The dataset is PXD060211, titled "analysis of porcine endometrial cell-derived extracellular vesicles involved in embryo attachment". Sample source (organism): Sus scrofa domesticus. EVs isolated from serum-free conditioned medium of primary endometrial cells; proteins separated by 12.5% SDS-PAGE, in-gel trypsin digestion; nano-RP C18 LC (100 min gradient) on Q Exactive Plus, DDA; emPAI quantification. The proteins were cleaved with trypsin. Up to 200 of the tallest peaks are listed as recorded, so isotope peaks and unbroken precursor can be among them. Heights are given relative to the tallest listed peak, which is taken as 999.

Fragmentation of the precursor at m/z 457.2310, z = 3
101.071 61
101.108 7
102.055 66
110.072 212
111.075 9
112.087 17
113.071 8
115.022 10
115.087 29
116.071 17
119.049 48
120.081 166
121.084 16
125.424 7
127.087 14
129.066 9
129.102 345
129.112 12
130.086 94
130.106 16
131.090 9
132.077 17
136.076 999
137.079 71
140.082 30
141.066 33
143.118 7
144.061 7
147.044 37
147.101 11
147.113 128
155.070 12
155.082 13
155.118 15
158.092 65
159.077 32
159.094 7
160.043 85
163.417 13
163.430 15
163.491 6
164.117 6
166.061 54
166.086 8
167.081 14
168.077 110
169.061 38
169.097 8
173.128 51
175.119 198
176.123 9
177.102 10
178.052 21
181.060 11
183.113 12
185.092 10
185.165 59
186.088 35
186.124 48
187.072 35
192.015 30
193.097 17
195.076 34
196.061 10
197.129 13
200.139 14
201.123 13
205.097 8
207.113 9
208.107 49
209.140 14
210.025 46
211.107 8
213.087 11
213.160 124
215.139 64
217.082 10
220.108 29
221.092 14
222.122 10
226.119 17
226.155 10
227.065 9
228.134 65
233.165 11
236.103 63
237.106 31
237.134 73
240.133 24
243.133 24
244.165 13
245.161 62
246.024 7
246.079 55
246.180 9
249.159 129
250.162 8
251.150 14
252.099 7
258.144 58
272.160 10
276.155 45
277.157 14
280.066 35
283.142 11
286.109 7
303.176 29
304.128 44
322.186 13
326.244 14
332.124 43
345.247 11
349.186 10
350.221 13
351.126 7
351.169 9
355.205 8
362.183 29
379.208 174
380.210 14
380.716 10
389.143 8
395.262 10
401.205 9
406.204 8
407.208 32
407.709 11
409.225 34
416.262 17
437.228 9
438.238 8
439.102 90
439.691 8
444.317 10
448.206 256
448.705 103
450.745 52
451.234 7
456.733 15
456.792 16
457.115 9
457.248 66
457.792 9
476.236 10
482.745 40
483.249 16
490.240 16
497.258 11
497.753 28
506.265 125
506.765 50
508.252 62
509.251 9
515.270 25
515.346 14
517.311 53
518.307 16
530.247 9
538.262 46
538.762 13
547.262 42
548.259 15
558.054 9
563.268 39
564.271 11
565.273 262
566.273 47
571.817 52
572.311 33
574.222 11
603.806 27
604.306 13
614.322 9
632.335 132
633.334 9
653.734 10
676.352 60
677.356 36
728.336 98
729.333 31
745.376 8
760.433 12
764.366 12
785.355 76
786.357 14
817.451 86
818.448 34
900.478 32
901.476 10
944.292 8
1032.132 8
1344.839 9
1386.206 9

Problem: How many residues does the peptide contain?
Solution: The peptide is 11 residues long.

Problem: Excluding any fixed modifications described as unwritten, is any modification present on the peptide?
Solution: Yes, this peptide carries oxidation on M4.

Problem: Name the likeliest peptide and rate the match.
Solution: YLEM(+15.99)GKDTLQR [high, 99%]

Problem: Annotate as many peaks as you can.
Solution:
| m/z | ion |
|---|---|
| 175.119 | y1+ +R |
| 303.176 | y2+ +Q |
| 416.262 | y3+ +L |
| 517.311 | y4+ +T |
| 632.335 | y5+ +D |
| 760.433 | y6+ +K |
| 380.716 | y6++ |
| 817.451 | y7+ +G |
| 409.225 | y7++ |
| 482.745 | y8++ +M(+15.99) |
| 547.262 | y9++ +E |
| 603.806 | y10++ +L |
| 406.204 | b3+ +YLE |
| 158.092 | y1-NH3+ |
| 614.322 | y5-H2O+ |
| 450.745 | y8-CH4SO++ |
| 515.270 | y9-CH4SO++ |
| 538.262 | y9-H2O++ |
| 249.159 | a2+ |
| 451.234 | prec-H2O+++ |
| 101.071 | immonium Q |
| 101.108 | immonium K |
| 102.055 | immonium E |
| 112.087 | immonium R-NH3 |
| 129.112 | immonium R |
| 136.076 | immonium Y |
| 137.079 | immonium Y M+1 |
| 159.094 | y1-NH3+ M+1 |
| 176.123 | y1+ M+1 |
| 250.162 | a2+ M+1 |
| 483.249 | y8++ M+1 |
| 538.762 | y9-H2O++ M+1 |
| 604.306 | y10++ M+1 |
| 633.334 | y5+ M+1 |
| 818.448 | y7+ M+1 |
Probably mixed in: QGYGEGFR/2 at m/z 457.21, with b2+ 186.088, y2+ 322.186, y3+ 379.208, y4+ 508.252, y5+ 565.273, y6+ 728.336, y7+ 785.355